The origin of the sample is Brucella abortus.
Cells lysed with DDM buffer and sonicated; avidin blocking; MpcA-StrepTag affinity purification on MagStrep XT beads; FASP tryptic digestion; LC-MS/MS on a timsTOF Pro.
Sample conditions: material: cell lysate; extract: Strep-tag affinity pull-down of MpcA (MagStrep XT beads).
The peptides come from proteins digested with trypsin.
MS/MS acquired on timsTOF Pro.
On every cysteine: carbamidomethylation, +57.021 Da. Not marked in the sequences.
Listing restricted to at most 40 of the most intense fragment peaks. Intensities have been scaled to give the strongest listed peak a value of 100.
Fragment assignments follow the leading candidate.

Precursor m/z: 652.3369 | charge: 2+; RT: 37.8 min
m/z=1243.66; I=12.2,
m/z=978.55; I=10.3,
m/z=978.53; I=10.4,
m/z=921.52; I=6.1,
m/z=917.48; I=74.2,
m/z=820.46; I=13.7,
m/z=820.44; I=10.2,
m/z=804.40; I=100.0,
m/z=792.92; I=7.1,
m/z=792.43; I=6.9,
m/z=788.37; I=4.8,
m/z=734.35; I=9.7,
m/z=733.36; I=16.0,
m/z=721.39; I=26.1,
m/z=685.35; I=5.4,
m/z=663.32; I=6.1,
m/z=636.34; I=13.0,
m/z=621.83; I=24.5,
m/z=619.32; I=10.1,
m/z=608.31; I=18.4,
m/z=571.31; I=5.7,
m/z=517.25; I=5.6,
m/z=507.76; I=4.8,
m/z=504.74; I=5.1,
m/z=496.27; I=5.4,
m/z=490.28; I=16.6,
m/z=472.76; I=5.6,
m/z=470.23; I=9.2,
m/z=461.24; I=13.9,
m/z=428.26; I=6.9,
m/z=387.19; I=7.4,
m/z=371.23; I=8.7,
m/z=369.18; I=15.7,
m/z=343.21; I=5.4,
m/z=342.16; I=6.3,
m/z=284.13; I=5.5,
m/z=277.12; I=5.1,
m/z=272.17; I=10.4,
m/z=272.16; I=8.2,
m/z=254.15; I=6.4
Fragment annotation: 272.17: y2, 343.21: y3, 490.28: y4, 619.32: y5, 733.36: y6, 804.40: y7, 917.48: y8, 387.19: b4, 571.31: b6, 685.35: b7, 369.18: b4-H2O, 254.15: int(GTL-H2O), 272.16: int(GTL), 277.12: int(EF)
What it could be:
- DGTLLANEFAPR [99%]
Modified residues: none
Calculated monoisotopic mass: 1302.6568 Da
Precursor error: +1.9 ppm
Backbone bonds with an ion: 7 of 11
Taxon: Brucella abortus
Neutral mass: 1302.659 Da
Residues the ladder does not order: D1-L4, P11-R12